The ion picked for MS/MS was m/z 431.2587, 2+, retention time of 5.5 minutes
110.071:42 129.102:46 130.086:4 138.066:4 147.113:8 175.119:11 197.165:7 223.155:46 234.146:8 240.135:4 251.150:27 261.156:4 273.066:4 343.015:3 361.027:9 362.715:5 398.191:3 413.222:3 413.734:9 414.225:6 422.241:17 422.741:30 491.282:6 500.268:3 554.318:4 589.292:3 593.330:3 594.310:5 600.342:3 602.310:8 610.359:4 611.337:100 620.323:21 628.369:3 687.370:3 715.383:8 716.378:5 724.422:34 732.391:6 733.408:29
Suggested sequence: KIEKESK, probability 90%
Elemental formula: C37H68N10O13
Mass error: +7.1 ppm
Intensity explained: 50%
Backbone bonds with an ion: 5 of 6
Order taken from the database: K4-E5
Ions assigned: 147.11: y1; 234.15: y2; 491.28: y4; 620.32: y5; 733.41: y6; 628.37: b5; 129.10: y1-H2O; 130.09: y1-NH3; 602.31: y5-H2O; 716.38: y6-NH3; 610.36: b5-H2O; 611.34: b5-NH3; 422.74: p-NH3++; 500.27: internal IEKE

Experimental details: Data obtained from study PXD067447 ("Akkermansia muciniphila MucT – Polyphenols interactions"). The sample under study is from Akkermansia muciniphila ATCC BAA-835. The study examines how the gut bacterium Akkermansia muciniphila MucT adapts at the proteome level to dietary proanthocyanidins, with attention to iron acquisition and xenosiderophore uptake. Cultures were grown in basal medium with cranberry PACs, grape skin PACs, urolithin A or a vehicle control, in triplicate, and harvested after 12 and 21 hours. Conditions of this sample: strain: MucT (ATCC BAA-835); material: cells; medium: basal medium; treatment: vehicle control; time: 21 h. The proteins were cleaved with trypsin. Tandem mass spectra were obtained on Orbitrap Exploris 480 by means of HCD fragmentation.